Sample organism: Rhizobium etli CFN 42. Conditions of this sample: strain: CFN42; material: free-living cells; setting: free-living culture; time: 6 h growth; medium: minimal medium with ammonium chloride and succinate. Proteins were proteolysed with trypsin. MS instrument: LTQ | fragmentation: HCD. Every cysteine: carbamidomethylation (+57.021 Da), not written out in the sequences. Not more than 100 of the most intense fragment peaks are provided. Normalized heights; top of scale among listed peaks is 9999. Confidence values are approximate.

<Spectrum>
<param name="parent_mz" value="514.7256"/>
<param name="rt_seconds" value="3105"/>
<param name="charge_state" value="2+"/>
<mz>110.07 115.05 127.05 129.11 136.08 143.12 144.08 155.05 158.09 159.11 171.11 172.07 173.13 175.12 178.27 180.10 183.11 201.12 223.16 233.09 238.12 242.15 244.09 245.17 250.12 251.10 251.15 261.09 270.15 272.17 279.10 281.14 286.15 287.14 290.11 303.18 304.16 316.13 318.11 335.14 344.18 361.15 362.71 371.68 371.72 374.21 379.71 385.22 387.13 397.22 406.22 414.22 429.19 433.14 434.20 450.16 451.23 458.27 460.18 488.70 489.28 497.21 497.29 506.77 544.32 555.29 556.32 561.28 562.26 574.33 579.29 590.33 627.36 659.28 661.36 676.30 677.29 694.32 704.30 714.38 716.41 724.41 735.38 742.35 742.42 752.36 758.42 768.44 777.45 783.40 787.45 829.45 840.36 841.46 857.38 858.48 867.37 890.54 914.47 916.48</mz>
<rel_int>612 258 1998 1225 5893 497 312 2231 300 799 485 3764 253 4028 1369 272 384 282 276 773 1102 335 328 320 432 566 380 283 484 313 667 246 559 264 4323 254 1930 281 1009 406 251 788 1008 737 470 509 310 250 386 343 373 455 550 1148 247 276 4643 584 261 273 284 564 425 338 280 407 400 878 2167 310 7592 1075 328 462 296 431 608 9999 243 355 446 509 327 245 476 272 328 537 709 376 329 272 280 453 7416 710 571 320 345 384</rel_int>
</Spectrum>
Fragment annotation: 175.12 (y1 +R) | 304.16 (y2 +E) | 451.23 (y3 +F) | 579.29 (y4 +Q) | 694.32 (y5 +D) | 857.38 (y6 +Y) | 429.19 (y6++) | 172.07 (b2 +GN) | 335.14 (b3 +Y) | 450.16 (b4 +D) | 158.09 (y1-NH3) | 286.15 (y2-H2O) | 287.14 (y2-NH3) | 434.20 (y3-NH3) | 561.28 (y4-H2O) | 562.26 (y4-NH3) | 281.14 (y4-H2O++) | 676.30 (y5-H2O) | 677.29 (y5-NH3) | 840.36 (y6-NH3) | 155.05 (b2-NH3) | 318.11 (b3-NH3) | 433.14 (b4-NH3) | 144.08 (a2) | 244.09 (int DQ) | 251.10 (int YD-CO) | 279.10 (int YD) | 136.08 (imm. Y)
Proposed sequence: GNYDQFER (prob. 0.99)
Mass error: +0.7 ppm; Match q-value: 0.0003; Protein: ABC transporter, ATP-binding protein (RHE_CH01468, Q2KA65); Species: Rhizobium etli; Neutral mass: 1027.437 Da